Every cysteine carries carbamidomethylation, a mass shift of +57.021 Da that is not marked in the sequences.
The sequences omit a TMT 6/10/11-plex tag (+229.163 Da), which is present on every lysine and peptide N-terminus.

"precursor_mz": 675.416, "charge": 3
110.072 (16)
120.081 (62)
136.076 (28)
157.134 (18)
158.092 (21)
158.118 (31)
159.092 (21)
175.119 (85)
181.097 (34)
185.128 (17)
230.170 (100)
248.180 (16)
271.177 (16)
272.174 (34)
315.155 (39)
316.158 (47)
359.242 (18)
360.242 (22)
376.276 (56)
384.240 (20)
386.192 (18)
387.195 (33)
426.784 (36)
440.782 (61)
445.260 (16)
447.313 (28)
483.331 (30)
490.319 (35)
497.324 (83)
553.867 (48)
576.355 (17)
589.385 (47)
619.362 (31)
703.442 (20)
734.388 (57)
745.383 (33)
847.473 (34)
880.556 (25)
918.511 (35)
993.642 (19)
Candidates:
1. RNPLGLIIALDENK: firm, 99%
Formula: C85[13C]8H160N22[15N]2O25
Calculated mass: 2023.2196 Da
Backbone bonds with an ion: 9 of 13
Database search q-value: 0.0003
Fragment matches: 157.134 (int(IA-CO)), 185.128 (int(IA)), 230.170 (cleaved tag), 376.276 (y1), 384.240 (b5²⁺), 440.782 (b6²⁺), 490.319 (y2), 497.324 (b7²⁺), 553.867 (b8²⁺), 589.385 (b9²⁺), 619.362 (y3), 703.442 (b11²⁺), 734.388 (y4), 847.473 (y5), 880.556 (b6), 918.511 (y6), 993.642 (b7)

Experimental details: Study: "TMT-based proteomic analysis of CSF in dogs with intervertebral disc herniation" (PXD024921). Sample organism: Canis lupus familiaris. The sample: material: cerebrospinal fluid; multiplexed groups: intervertebral disc herniation and healthy control, with pooled internal standard. Proteolysis was carried out with trypsin. Acquisition was done on Q Exactive Plus.